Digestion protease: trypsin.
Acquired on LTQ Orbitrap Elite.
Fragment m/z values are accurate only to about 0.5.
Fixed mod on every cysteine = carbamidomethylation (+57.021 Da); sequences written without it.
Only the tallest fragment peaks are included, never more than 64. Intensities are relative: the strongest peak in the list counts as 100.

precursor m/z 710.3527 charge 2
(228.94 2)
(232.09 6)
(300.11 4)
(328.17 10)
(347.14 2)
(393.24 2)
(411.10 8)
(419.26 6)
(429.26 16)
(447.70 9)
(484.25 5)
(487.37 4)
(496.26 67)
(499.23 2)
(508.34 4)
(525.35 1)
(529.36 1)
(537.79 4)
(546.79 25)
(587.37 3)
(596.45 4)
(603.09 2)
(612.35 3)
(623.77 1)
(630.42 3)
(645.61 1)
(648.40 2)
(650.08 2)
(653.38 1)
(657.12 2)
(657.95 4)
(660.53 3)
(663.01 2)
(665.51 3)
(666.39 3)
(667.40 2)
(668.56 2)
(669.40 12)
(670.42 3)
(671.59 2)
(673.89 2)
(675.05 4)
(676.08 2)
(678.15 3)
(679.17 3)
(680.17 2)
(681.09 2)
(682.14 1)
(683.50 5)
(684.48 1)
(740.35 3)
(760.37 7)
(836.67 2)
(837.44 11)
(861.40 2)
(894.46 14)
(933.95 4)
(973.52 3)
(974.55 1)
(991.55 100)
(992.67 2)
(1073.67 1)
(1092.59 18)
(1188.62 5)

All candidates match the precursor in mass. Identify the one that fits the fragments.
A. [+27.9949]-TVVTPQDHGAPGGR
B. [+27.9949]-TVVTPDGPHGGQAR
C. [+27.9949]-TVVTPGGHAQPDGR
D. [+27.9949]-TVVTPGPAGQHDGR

D. A count of matched b and y ions gives 14 for A, 13 for B, 18 for C and 23 for D.

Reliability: 0.85
Not ruled out: T[+27.9949]VVTPGPAGQHDGR (confidence 0.05)
Assigned peaks under the best match: [(232.09, "y2+"), (347.14, "y3+"), (484.25, "y4+"), (612.35, "y5+"), (669.40, "y6+"), (740.35, "y7+"), (837.44, "y8+"), (419.26, "y8++"), (894.46, "y9+"), (447.70, "y9++"), (991.55, "y10+"), (496.26, "y10++"), (1092.59, "y11+"), (546.79, "y11++"), (596.45, "y12++"), (328.17, "b3+"), (429.26, "b4+"), (1188.62, "b12+"), (973.52, "y10-H2O+"), (508.34, "b5-H2O+"), (670.42, "y6+ M+1"), (992.67, "y10+ M+1")]